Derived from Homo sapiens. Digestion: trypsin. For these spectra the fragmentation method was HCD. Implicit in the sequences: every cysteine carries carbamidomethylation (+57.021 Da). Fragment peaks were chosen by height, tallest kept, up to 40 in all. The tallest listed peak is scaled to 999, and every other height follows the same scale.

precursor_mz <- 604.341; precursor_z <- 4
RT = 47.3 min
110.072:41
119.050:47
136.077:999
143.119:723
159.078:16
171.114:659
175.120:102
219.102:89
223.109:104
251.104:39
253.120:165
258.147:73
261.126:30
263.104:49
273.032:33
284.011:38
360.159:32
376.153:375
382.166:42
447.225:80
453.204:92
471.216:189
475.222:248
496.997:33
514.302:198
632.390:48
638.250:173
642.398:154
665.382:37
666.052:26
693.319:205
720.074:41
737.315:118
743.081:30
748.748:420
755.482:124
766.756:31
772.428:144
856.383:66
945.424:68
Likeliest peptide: VASYEEFRGIVLASHLKPLER
Estimated confidence: fairly confident, 90%
PTMs: none
Molecular formula: C110H176N30O31
Intensity explained: 62%
Organism: Homo sapiens
Measured neutral mass: 2413.335 Da
Assigned peaks: 175.120: y1 +R, 514.302: y4 +PLE, 642.398: y5 +K, 755.482: y6 +L, 665.382: y17³⁺, 748.748: y19³⁺ +SY, 772.428: y20³⁺ +A, 171.114: b2 +VA, 258.147: b3 +S, 143.119: a2, 159.078: int(AS), 223.109: int(SY-CO), 251.104: int(SY), 110.072: H immonium, 136.077: Y immonium